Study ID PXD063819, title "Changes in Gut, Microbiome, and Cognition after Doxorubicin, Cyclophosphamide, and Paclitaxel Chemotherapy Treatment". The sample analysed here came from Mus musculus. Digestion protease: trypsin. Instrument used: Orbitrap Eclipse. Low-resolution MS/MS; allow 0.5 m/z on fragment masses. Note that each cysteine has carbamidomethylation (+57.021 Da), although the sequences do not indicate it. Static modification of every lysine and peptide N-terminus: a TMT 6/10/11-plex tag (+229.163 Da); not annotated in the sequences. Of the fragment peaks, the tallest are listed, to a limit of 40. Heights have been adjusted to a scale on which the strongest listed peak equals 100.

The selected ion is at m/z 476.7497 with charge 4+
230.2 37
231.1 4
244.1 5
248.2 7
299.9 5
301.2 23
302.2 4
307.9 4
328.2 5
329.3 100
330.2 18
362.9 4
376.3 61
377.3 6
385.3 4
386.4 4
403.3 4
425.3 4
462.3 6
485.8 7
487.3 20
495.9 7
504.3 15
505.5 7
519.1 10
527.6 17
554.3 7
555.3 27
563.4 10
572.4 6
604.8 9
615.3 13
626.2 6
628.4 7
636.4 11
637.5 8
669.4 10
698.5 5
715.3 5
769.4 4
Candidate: VPENTM(ox)HAM(ox)QQK
Estimated confidence: almost certain, 99%
Mods: oxidation on M6 and oxidation on M9
Cleavages seen: 7 of 11
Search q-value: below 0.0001
Species: Mus musculus
Stretches of unproven order: P2-E3, T5-H7, M9-Q10
Interpreted peaks: {"301.2": "a1", "329.3": "b1", "376.3": "y1", "377.3": "y1 13C", "487.3": "y2-NH3", "504.3": "y2", "505.5": "y2 13C", "527.6": "b7^2", "555.3": "b3", "563.4": "b8^2", "615.3": "y3-NH3", "669.4": "b4"}